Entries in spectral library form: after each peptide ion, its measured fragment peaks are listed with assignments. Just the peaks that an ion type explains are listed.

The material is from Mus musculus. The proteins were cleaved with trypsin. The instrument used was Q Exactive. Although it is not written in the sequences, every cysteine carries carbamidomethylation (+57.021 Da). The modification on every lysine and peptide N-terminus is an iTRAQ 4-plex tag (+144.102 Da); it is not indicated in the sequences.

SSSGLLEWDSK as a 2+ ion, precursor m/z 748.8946
peak(145.108, 33.9) cleaved tag;
peak(159.092, 6.9) imm(W);
peak(204.146, 8.0) a1;
peak(232.141, 11.9) b1;
peak(291.214, 35.6) y1;
peak(319.173, 3.7) b2;
peak(360.236, 4.5) y2-H2O;
peak(378.246, 100.0) y2;
peak(388.194, 5.7) b3-H2O;
peak(406.205, 6.5) b3;
peak(445.216, 12.9) b4-H2O;
peak(463.227, 40.9) b4;
peak(493.274, 17.2) y3;
peak(548.316, 19.8) a5;
peak(576.311, 33.3) b5;
peak(679.353, 20.8) y4;
peak(689.395, 11.3) b6;
peak(790.381, 4.9) y5-H2O;
peak(808.396, 16.7) y5;
peak(818.439, 11.0) b7;
peak(921.481, 12.5) y6;
peak(1091.584, 3.7) y8
Est. probability: 99%